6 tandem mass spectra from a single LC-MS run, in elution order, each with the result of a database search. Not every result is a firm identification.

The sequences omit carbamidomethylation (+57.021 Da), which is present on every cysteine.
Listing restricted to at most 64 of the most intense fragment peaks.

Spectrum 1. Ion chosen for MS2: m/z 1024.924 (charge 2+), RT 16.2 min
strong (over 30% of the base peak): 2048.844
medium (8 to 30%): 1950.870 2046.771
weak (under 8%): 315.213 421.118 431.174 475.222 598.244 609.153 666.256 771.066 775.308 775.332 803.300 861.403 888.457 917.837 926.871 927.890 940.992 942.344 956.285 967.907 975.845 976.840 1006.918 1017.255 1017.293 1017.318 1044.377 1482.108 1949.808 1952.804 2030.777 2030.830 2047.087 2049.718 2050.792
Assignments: [(475.222, "y5"), (927.890, "y19++"), (775.308, "y16-NH3++"), (666.256, "b7-H3PO4"), (1044.377, "b10-NH3"), (2048.844, "precursor")]
Leading candidate: GHNSSNS[+79.9663]PSLQAGGAEGAGDR
Confidence: outside chance
Close rivals: GHNSSNSPS[+79.9663]LQAGGAEGAGDR [outside chance]; GHNSS[+79.9663]NSPSLQAGGAEGAGDR [outside chance]; GHNS[+79.9663]SNSPSLQAGGAEGAGDR [outside chance]

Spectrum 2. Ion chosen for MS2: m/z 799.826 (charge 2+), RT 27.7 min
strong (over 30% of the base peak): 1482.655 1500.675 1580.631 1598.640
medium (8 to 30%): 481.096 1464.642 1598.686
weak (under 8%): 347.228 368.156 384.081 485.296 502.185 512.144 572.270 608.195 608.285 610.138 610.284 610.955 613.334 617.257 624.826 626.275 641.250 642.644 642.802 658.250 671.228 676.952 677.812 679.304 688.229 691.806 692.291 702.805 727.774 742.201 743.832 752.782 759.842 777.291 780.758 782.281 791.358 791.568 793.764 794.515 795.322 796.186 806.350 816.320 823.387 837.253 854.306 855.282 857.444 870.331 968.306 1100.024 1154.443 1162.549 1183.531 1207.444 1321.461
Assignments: [(347.228, "y3 +SLK"), (613.334, "y5 +EH"), (857.444, "y7 +LM"), (608.285, "y10++ +DEN"), (384.081, "b3 +ESS[+79.9663]"), (742.201, "b6 +DEN"), (855.282, "b7 +L"), (642.802, "y11-H3PO4++"), (481.096, "b4-H2O"), (610.138, "b5-H2O"), (837.253, "b7-H2O"), (968.306, "b8-H2O"), (1154.443, "b10-H3PO4"), (1321.461, "b11-H2O"), (1598.640, "precursor")]
Leading candidate: ESS[+79.9663]DENLMEHSLK
Confidence: probable
Close rivals: none found

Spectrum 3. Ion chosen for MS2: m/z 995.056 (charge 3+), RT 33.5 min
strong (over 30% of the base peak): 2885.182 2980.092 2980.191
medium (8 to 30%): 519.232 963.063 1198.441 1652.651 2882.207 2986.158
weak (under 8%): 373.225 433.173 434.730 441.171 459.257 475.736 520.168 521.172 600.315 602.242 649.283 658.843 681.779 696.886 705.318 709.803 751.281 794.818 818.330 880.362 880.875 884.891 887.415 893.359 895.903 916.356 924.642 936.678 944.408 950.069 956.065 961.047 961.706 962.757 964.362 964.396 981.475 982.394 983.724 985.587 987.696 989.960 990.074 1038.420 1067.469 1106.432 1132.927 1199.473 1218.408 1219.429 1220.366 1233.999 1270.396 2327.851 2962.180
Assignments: [(649.283, "y6"), (1218.408, "y11"), (893.359, "y16++"), (818.330, "b7"), (1038.420, "b9 +GY"), (1198.441, "b10 +C"), (1652.651, "b14"), (681.779, "y13-H3PO4++"), (964.362, "y17-H2O++")]
Leading candidate: APYQENDGYCPDLELSDS[+79.9663]EAESDGNK
Confidence: uncertain
Close rivals: APYQENDGYCPDLELS[+79.9663]DSEAESDGNK [uncertain]; APYQENDGYCPDLELSDSEAES[+79.9663]DGNK [outside chance]

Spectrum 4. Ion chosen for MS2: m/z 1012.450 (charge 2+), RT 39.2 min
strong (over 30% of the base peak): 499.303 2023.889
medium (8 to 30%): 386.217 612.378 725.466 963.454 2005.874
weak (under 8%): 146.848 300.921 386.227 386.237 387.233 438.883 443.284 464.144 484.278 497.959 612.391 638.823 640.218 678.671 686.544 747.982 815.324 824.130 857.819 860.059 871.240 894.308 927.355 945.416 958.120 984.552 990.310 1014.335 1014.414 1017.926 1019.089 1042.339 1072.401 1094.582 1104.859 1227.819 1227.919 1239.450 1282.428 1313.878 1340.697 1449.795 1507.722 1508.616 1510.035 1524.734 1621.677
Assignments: [(386.217, "y3 +PNR"), (499.303, "y4 +L"), (612.378, "y5 +I"), (725.466, "y6 +L"), (1340.697, "y11"), (1094.582, "y9-H2O"), (1072.401, "b10-H3PO4"), (1621.677, "b14-NH3"), (963.454, "precursor-H3PO4++"), (2023.889, "precursor")]
Leading candidate: ESGNDT[+79.9663]IDEEELILPNR
Confidence: favoured
Close rivals: ES[+79.9663]GNDTIDEEELILPNR [outside chance]

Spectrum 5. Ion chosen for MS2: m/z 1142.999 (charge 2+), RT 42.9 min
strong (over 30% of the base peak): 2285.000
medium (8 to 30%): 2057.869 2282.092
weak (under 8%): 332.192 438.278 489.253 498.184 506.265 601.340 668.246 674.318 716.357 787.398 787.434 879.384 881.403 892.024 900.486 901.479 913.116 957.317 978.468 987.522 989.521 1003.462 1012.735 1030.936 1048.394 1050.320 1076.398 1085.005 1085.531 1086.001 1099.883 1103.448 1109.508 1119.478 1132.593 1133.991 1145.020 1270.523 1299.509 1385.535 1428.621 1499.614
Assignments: [(332.192, "y3 +QGK"), (881.403, "y8"), (1048.394, "y9 +S[+79.9663]"), (1385.535, "y12 +SYS"), (2057.869, "y18"), (438.278, "b4"), (601.340, "b5 +Y"), (716.357, "b6 +D"), (787.398, "b7 +A"), (900.486, "b8 +L"), (987.522, "b9 +S"), (1133.991, "precursor-H2O++"), (2285.000, "precursor")]
Leading candidate: INPIYDALSYSS[+79.9663]PSDSYQGK
Confidence: probable
Close rivals: none found

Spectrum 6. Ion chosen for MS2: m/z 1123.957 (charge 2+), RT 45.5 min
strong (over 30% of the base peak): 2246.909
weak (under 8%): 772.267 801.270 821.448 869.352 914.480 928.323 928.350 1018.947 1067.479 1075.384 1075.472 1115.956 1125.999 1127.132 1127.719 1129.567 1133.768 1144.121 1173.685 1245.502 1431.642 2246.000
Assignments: [(821.448, "y7"), (1075.472, "y9 +SS[+79.9663]"), (928.323, "b7"), (1075.384, "b8 +F"), (2246.909, "precursor")]
Leading candidate: [-17.0265]-QRSS[+79.9663]DYQFPSS[+79.9663]PFTDTLK
Confidence: outside chance
Close rivals: [-17.0265]-QRSSDY[+79.9663]QFPSS[+79.9663]PFTDTLK [outside chance]; [-17.0265]-QRS[+79.9663]SDYQFPSS[+79.9663]PFTDTLK [outside chance]

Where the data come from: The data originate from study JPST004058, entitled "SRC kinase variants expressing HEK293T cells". The biological material was derived from Homo sapiens. Experimental condition: strain: HEK293T; material: cell lysate; extract: TiO2 phosphopeptide enrichment; genotype: GFP only (control). Protein cleavage by trypsin.